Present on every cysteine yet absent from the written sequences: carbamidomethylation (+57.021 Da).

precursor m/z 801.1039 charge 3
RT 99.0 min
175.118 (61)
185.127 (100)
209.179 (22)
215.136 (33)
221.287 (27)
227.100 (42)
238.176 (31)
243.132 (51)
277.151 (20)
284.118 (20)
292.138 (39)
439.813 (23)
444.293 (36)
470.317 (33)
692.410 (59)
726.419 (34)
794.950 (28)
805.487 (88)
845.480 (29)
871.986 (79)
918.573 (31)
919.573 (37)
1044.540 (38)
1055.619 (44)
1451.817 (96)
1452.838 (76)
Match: LALEMTPGHPDALHLLGLLAYR 0.90
Modified residues: none
Molecular formula: C110H177N29O29S
Monoisotopic mass: 2400.2988 Da
Backbone bonds with an ion: 9 of 21
From protein: Uncharacterized protein (NITMOv2_3243, A0A0K2GFA2)
Protein's organism: Nitrospira moscoviensis
Stretches of unproven order: L1-A2, L3-T6, P7-G8, P10-L13, G17-Y21
Labelled peaks: 175.118 y(1) | 185.127 b(2) | 215.136 int LE-28 | 243.132 int LE | 292.138 int PGH | 692.410 y(6) | 726.419 y(13)^2 | 794.950 y(14)^2 | 805.487 y(7) | 871.986 y(16)^2 | 918.573 y(8) | 1055.619 y(9) | 1451.817 y(13)

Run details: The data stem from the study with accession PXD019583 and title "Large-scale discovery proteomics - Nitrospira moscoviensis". Species sampled: Nitrospira moscoviensis. Conditions of this sample: run type: fraction series; strain: M-1; genome: NZ_CP011801.1; material: cells; medium: NOB mineral salts medium with nitrite; setting: membrane bioreactor, steady state; extract: soluble protein fraction, high pH reversed-phase fractionated; fraction: high pH fraction 8. Digestion of the proteins employed trypsin. Data were collected on Q Exactive.